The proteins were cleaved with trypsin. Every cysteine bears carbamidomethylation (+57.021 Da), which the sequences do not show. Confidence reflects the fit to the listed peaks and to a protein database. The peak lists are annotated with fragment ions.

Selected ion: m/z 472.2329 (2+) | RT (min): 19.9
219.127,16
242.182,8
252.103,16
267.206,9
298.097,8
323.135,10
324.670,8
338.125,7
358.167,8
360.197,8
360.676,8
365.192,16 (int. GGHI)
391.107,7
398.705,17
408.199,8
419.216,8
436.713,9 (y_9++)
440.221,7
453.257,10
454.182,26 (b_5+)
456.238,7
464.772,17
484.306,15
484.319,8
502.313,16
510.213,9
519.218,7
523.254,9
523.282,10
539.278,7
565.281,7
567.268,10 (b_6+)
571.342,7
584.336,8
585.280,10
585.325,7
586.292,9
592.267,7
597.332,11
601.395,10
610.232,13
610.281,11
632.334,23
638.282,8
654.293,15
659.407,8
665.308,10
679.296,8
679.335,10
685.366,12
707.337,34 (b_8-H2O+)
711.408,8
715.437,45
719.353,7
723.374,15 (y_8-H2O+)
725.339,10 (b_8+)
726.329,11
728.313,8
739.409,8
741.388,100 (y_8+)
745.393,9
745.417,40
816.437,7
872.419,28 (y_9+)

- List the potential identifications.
  #1 AMGGHIGTSL | very strong

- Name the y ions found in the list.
  y8 and y9.

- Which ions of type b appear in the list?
  b5, b6 and b8.

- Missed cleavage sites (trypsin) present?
  No missed cleavages.